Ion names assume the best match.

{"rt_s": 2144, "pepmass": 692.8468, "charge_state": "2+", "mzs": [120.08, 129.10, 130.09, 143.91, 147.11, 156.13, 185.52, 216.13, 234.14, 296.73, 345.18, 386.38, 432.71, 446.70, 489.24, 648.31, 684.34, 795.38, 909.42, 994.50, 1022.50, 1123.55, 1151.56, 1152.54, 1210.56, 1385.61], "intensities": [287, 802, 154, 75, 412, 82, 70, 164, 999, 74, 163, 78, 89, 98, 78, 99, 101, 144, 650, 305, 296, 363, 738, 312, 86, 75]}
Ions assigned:
y1 147.11
y2 234.14
b5 648.31
b6 795.38
b7 909.42
b8 1022.50
b9 1151.56
y1-H2O 129.10
y1-NH3 130.09
y2-H2O 216.13
y3-H2O 345.18
b7-NH3^2 446.70
a9 1123.55
imm F 120.08
Putative IDs:
  FTRNEFNLESK, 0.99
PTMs: none
Elemental formula: C61H93N17O20
Intensity explained: 79%
Cleavages seen: 6 of 10
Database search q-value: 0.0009
Residues the ladder does not order: F1-E5

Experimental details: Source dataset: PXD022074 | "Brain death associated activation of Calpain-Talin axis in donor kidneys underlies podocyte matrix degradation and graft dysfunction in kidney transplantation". The sample under study is from Homo sapiens. Conditions of this sample: run type: fraction series; material: kidney cortex biopsy, pooled; fraction: gel slice 20. Digested with trypsin. The measurements were made on Q Exactive HF.